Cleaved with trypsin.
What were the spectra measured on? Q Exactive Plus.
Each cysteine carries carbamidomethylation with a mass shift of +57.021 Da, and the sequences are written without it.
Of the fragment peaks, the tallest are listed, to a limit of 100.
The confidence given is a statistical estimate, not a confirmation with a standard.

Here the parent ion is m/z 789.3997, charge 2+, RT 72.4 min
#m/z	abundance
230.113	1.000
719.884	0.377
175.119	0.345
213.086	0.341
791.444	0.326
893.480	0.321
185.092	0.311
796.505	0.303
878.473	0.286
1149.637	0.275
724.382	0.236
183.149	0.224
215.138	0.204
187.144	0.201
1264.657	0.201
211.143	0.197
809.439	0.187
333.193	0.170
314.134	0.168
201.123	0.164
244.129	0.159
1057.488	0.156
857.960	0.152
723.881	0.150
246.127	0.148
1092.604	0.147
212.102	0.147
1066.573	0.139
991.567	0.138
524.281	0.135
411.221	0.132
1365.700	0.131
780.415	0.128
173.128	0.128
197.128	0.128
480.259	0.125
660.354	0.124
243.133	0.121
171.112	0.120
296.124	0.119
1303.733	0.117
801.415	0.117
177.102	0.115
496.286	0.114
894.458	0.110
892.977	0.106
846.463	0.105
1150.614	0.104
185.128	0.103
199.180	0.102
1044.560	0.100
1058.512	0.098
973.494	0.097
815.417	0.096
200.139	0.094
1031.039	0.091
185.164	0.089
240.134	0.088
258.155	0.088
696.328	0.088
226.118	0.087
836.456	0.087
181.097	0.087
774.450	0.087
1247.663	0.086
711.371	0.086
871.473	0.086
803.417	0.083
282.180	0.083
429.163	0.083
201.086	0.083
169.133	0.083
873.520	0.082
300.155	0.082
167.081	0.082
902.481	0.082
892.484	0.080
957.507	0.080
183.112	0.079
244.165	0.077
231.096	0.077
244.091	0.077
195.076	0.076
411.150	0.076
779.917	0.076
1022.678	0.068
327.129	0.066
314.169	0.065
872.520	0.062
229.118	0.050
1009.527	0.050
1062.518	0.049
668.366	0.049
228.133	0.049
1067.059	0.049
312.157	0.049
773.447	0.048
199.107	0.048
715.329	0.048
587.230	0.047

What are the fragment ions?
a2 at 185.092 | b2-H2O at 195.076 | b2 at 213.086 | b3-H2O at 296.124 | b3 at 314.134 | y2 at 333.193 | b4-H2O at 411.150 | b4 at 429.163 | y3 at 480.259 | y8++ at 496.286 | b6 at 587.230 | y6-H2O at 773.447 | y6 at 791.444 | y7 at 878.473 | y8 at 991.567 | y9 at 1092.604 | y10 at 1149.637 | y11 at 1264.657 | y12 at 1365.700

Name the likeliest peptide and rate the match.
DPTDGTLSPTLFWK 0.99

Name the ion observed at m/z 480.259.
That peak, m/z 480.259, is y3: the last 3 residues (FWK), charge 1+.

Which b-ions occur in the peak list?
b2, b3, b4 and b6.

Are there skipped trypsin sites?
Zero.